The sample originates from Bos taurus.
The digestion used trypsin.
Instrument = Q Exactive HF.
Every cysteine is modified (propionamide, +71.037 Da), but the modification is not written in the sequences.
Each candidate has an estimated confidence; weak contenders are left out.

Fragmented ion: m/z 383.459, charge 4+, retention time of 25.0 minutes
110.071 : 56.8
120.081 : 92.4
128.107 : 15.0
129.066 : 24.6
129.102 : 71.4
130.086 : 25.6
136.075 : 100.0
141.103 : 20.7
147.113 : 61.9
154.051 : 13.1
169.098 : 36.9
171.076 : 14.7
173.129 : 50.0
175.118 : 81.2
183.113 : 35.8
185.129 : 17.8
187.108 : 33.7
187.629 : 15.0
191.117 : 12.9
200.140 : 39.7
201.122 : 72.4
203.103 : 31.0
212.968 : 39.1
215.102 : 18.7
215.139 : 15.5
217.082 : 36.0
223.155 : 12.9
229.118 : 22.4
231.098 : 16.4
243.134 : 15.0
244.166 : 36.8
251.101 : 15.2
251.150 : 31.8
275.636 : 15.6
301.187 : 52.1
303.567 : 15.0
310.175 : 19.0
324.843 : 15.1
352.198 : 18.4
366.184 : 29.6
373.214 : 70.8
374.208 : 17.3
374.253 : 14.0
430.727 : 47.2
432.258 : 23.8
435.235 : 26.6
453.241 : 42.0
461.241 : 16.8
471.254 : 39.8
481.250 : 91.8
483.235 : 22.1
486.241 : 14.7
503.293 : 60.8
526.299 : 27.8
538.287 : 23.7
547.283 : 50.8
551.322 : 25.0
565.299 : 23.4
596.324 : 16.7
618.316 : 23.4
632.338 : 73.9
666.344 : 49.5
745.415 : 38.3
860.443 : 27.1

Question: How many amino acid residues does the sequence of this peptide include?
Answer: Its length is 14 residues.

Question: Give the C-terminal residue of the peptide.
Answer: Arginine (R).

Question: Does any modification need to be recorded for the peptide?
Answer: No, none.

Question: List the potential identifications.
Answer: KGPSTVTDLEEAKR, probability 99%

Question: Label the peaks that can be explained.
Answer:
  169.098 b2-NH3+
  175.118 y1+
  187.629 y3++
  352.198 b4-H2O+
  373.214 y6++
  374.253 y3+
  430.727 y7++
  453.241 b5-H2O+
  471.254 b5+
  481.250 y8++
  503.293 y4+
  632.338 y5+
  745.415 y6+
  860.443 y7+